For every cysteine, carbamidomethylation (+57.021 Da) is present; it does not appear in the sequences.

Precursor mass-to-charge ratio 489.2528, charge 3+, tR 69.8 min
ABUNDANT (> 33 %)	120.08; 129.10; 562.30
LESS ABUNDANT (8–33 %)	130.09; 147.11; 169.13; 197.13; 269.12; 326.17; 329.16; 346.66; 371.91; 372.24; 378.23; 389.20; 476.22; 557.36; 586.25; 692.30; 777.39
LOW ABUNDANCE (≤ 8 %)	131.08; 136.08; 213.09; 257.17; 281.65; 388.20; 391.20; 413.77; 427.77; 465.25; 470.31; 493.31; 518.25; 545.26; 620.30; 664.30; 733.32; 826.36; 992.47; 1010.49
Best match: MKPVPDLVPGNFK plus an aluminium ion in place of three protons (+23.958 Da), site not determined
Conf.: tentative
Close rivals: none found
Neutral mass: 1464.737 Da
Fragment annotation: Imm-F (120.08) | y1-H2O (129.10) | y1-NH3 (130.09) | y1 (147.11) | internal PGN (269.12) | y5++ (281.65) | b6++ (346.66) | y3-NH3 (391.20) | y4 (465.25) | y5 (562.30) | a6 (664.30) | b6 (692.30) | y9-H2O (992.47) | y9 (1010.49)

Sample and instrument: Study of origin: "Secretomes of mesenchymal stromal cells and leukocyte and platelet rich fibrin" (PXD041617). Source organism: Homo sapiens. Conditioned media (48 h supplement-free culture or L-PRF), 3 kDa ultrafiltration, BCA assay, 10 µg protein trypsin digested; 0.5 µg peptides on Ultimate 3000 nano-LC with Orbitrap Exploris 480, label-free quantitation. Recorded for this sample: material: L-PRF conditioned medium; extract: conditioned medium, 3 kDa ultrafiltration. Digested with trypsin. Acquired with HCD fragmentation.